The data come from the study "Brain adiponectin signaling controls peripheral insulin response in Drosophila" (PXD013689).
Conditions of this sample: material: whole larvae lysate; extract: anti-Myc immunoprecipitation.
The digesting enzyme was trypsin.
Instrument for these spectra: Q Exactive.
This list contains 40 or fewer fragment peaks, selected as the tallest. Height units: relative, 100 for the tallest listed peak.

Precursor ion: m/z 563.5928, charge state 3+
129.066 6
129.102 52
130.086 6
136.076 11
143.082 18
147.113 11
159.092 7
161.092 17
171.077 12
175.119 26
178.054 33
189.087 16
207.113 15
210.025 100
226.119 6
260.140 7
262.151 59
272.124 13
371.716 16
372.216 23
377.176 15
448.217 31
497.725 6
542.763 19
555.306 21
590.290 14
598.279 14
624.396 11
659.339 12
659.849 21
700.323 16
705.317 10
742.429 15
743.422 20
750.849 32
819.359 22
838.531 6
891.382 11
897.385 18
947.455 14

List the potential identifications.
STTWEHKNDNVDSR
Match confidence: 0.99

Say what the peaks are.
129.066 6 ?
129.102 52 ?
130.086 6 ?
136.076 11 ?
143.082 18 ?
147.113 11 ?
159.092 7 immonium W
161.092 17 a2
171.077 12 b2-H2O
175.119 26 y1
178.054 33 ?
189.087 16 b2
207.113 15 ?
210.025 100 ?
226.119 6 ?
260.140 7 ?
262.151 59 y2
272.124 13 b3-H2O
371.716 16 ?
372.216 23 ?
377.176 15 y3
448.217 31 ?
497.725 6 ?
542.763 19 y9(2+)
555.306 21 ?
590.290 14 y5
598.279 14 y10-H2O(2+)
624.396 11 ?
659.339 12 ?
659.849 21 ?
700.323 16 y11(2+)
705.317 10 y6
742.429 15 ?
743.422 20 ?
750.849 32 y12(2+)
819.359 22 y7
838.531 6 ?
891.382 11 ?
897.385 18 ?
947.455 14 y8

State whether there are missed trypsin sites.
missed=1; after K7.

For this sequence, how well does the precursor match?
Calculated m/z: 563.5923; error: +0.9 ppm.

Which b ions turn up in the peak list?
b2.

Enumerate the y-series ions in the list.
y1, y2, y3, y5, y6, y7, y8, y9, y11 and y12.